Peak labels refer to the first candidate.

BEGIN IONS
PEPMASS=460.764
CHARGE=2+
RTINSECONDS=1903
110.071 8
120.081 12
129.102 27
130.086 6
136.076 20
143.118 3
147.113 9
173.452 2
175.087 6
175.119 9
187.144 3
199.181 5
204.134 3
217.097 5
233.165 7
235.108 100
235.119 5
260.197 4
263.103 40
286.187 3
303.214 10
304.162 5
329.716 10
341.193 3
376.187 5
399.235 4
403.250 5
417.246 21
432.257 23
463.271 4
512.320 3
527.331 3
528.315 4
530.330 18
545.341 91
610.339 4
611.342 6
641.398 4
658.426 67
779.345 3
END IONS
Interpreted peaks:
- 147.11: y1 +K
- 303.21: y2 +R
- 432.26: y3 +E
- 545.34: y4 +L
- 658.43: y5 +I
- 329.72: y5++
- 403.25: y6++ +F
- 263.10: b2 +DF
- 376.19: b3 +I
- 129.10: y1-H2O
- 130.09: y1-NH3
- 286.19: y2-NH3
- 527.33: y4-H2O
- 528.32: y4-NH3
- 641.40: y5-NH3
- 235.11: a2
- 399.24: int. LER
- 512.32: int. ILER
- 120.08: Imm-F
Possible peptides:
- DFILERK | 0.70
- DFLLERK | 0.30
Mass alone cannot separate the I and L versions.

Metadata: Organisms in this study: Sulfurospirillum multivorans and Sulfurospirillum cavolei NBRC 109482. The sample: material: cells; extract: crude extract, short SDS gel cleanup. The digest was prepared with trypsin. Fragment spectra were generated by HCD and measured on Orbitrap Fusion.